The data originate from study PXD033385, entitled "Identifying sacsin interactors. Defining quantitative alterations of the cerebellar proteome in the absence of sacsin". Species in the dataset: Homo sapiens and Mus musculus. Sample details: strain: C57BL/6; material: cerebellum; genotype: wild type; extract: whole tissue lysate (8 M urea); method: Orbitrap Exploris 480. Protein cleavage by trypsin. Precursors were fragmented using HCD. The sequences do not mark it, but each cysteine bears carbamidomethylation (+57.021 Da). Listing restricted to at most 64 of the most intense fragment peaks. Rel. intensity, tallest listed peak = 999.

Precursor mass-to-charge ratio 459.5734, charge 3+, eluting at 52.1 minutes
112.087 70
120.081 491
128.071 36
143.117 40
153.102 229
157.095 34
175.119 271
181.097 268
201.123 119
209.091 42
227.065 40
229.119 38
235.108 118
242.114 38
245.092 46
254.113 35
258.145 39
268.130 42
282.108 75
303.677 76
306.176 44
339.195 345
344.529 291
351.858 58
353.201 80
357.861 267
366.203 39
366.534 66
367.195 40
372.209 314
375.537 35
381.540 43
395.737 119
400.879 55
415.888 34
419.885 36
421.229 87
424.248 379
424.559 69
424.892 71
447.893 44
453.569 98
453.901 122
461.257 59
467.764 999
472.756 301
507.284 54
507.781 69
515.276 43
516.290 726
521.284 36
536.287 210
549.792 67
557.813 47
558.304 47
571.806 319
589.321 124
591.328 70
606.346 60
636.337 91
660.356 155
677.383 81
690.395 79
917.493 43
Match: DFT(-18.01)PSGIAGAFRR
Confidence in the match: 0.55
Competing matches: D(-18.01)FTPSGIAGAFRR [0.30]
From protein: ATP synthase F(0) complex subunit f, mitochondrial (Atp5mf, P56135)
Species: Mus musculus
Fragment matches (first sequence):
467.764 y(9) 2+
516.290 y(10) 2+
120.081 imm(F)
424.248 y(8) 2+
339.195 y(6) 2+
372.209 y(11) 3+
344.529 y(10) 3+
175.119 y(1)
181.097 internal T(-18.01)P
153.102 internal T(-18.01)P-CO
660.356 y(6)-NH3
589.321 y(5)-NH3
453.901 prec-NH3 3+
395.737 y(7) 2+
235.108 a(2)
453.569 prec-H2O 3+
421.229 y(12) 3+
677.383 y(6)
303.677 y(5) 2+
112.087 imm(R-NH3)
507.781 y(10)-NH3 2+
606.346 y(5)
461.257 y(3)-NH3
507.284 y(10)-H2O 2+
557.813 y(11) 2+
245.092 b(2)-H2O
917.493 y(9)-NH3
268.130 internal T(-18.01)PS
258.145 internal SGI
242.114 internal PSG